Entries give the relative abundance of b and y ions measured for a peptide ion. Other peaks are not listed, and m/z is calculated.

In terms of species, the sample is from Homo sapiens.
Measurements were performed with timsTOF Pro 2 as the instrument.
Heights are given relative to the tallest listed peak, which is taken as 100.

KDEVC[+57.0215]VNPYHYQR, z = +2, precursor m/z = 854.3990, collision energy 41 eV
373.172 : 56 b3+
466.241 : 55 y3+
472.240 : 94 b4+
603.300 : 38 y4+
632.271 : 59 b5+
731.339 : 100 b6+
845.382 : 38 b7+
863.416 : 65 y6+
942.435 : 67 b8+
977.459 : 41 y7+
1076.527 : 45 y8+
1236.558 : 28 y9+
1335.626 : 74 y10+

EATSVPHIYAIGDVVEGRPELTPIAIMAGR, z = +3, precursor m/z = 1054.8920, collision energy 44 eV
389.167 : 51 b4+
488.235 : 100 b5+
835.431 : 46 b8+
905.006 : 14 y17++
991.030 : 41 y19++
998.494 : 39 b9+
1047.572 : 81 y20++
1083.091 : 81 y21++
1164.623 : 51 y22++
1221.165 : 88 y23++
1289.694 : 45 y24++
1338.221 : 42 y25++
1552.801 : 59 b15+

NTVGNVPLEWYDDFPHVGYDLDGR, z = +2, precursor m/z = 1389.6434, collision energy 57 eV
460.251 : 42 y4+
575.278 : 100 y5+
585.299 : 36 b6+
738.342 : 28 y6+
795.363 : 49 y7+
894.432 : 22 y8+
924.479 : 27 b9+
1128.543 : 24 y10+
1275.612 : 66 y11+
1388.648 : 22 b12+
1390.639 : 36 y12+

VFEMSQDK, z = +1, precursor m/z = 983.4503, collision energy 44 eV
594.259 : 79 b5+
608.271 : 8 y5+
737.313 : 100 y6+
837.345 : 75 b7+
884.382 : 67 y7+